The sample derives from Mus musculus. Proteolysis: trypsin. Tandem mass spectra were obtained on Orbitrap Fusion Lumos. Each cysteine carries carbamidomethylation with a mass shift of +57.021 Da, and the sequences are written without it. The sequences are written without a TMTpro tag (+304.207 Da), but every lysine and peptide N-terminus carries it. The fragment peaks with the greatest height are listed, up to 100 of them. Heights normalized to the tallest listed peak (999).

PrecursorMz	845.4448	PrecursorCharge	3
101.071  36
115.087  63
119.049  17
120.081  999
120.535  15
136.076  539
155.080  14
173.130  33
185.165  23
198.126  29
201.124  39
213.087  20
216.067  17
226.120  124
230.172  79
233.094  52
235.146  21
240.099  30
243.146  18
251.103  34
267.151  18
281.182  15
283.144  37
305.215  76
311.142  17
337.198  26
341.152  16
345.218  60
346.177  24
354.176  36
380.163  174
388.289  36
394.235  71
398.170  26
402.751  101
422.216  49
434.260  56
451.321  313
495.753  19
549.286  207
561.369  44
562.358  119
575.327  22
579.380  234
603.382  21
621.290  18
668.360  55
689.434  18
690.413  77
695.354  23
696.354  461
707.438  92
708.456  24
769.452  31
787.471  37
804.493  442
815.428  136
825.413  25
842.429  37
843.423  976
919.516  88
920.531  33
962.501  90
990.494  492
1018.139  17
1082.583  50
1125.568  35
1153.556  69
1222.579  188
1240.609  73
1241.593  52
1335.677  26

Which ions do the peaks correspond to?
mz,ion
451.321,y1 +K
579.380,y2 +Q
707.438,y3 +Q
804.493,y4 +P
402.751,y4 2+
919.516,y5 +D
1082.583,y6 +Y
434.260,b1 +E
549.286,b2 +D
696.354,b3 +F
843.423,b4 +F
990.494,b5 +F
1153.556,b6 +Y
561.369,y2-H2O
562.358,y2-NH3
690.413,y3-NH3
787.471,y4-NH3
394.235,y4-NH3 2+
825.413,b4-H2O
1222.579,b7-H2O
668.360,a3
815.428,a4
962.501,a5
1125.568,a6
173.130,int SL-CO
198.126,int PQ-CO
201.124,int SL
213.087,int DP
226.120,int PQ
233.094,int YS-H2O
251.103,int YS
283.144,int FY-CO
311.142,int FY
354.176,int PQQ
380.163,int FYS-H2O
398.170,int FYS
101.071,imm(Q)
120.081,imm(F)
136.076,imm(Y)
305.215,whole tag

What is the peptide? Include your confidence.
EDFFFYSLVYDPQQK - very strong

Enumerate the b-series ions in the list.
b1, b2, b3, b4, b5 and b6.

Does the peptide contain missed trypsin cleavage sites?
It has none.

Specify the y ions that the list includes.
y1, y2, y3, y4, y5 and y6.

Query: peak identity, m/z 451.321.
Identity of m/z 451.321: y1 - the last residue (K), charge 1+.